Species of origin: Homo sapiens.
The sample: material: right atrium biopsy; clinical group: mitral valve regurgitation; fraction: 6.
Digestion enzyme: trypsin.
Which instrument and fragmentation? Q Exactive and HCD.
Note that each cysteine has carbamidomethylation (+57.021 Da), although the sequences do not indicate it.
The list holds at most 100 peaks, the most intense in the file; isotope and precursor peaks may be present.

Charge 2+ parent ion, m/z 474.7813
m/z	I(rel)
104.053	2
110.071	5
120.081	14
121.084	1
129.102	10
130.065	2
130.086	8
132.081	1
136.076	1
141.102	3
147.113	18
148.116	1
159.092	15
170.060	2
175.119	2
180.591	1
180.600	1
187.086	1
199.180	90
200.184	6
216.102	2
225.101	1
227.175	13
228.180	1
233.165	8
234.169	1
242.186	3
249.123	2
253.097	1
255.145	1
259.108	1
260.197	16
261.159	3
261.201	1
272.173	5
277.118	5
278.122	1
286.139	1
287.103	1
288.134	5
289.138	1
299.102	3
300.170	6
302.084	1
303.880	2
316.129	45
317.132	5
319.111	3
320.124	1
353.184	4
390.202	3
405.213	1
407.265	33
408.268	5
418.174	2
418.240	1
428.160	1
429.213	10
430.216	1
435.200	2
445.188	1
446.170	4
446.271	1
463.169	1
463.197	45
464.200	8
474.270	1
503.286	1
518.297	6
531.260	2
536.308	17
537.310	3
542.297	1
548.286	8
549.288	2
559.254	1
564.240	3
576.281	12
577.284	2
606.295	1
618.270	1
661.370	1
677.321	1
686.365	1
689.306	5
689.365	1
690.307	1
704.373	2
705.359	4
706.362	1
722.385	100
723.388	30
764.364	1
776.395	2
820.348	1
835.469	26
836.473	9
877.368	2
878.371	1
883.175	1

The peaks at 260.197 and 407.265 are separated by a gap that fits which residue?
The match is phenylalanine (F): gap 147.068, residue mass 147.068.

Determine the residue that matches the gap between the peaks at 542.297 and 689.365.
The gap equals 147.068 and corresponds to phenylalanine (F), which has a residue mass of 147.068.

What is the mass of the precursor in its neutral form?
947.548 Da, where the mass equals 2 times (m/z − 1.00728).

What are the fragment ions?
y1 +K = 147.113 | y2 +I = 260.197 | y3 +F = 407.265 | y4 +Q[+0.9840] = 536.308 | y5 +W = 722.385 | y6 +I = 835.469 | y6^2 = 418.240 | b2 +II = 227.175 | b4 +WQ[+0.9840] = 542.297 | b5 +F = 689.365 | y1-H2O = 129.102 | y1-NH3 = 130.086 | y2-H2O = 242.186 | y4-H2O = 518.297 | y5-NH3 = 705.359 | y5-NH3^2 = 353.184 | a2 = 199.180 | a5 = 661.370 | internal FI-CO = 233.165 | internal Q[+0.9840]F-CO = 249.123 | internal FI = 261.159 | internal IW-CO = 272.173 | internal Q[+0.9840]F = 277.118 | internal WQ[+0.9840]-CO = 288.134 | internal IW = 300.170 | internal WQ[+0.9840] = 316.129 | internal Q[+0.9840]FI = 390.202 | internal IWQ[+0.9840] = 429.213 | internal WQ[+0.9840]F = 463.197 | internal IWQ[+0.9840]F = 576.281 | imm(F) = 120.081 | imm(W) = 159.092 | imm(F)+i = 121.084 | y1+i = 148.116 | a2+i = 200.184 | b2+i = 228.180 | internal FI-CO+i = 234.169 | y2+i = 261.201 | internal Q[+0.9840]F+i = 278.122 | internal WQ[+0.9840]-CO+i = 289.138 | internal WQ[+0.9840]+i = 317.132 | y3+i = 408.268 | internal IWQ[+0.9840]+i = 430.216 | internal WQ[+0.9840]F+i = 464.200 | y4+i = 537.310 | internal IWQ[+0.9840]F+i = 577.284 | y5-NH3+i = 706.362 | y5+i = 723.388 | y6+i = 836.473

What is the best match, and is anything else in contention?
{"IIWQ[+0.9840]FIK": "almost certain, 99%"}

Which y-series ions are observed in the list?
y1, y2, y3, y4, y5 and y6.

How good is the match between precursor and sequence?
Theoretical m/z = 474.7813, thus error = 0.0 ppm.

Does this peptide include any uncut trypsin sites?
No missed cleavages.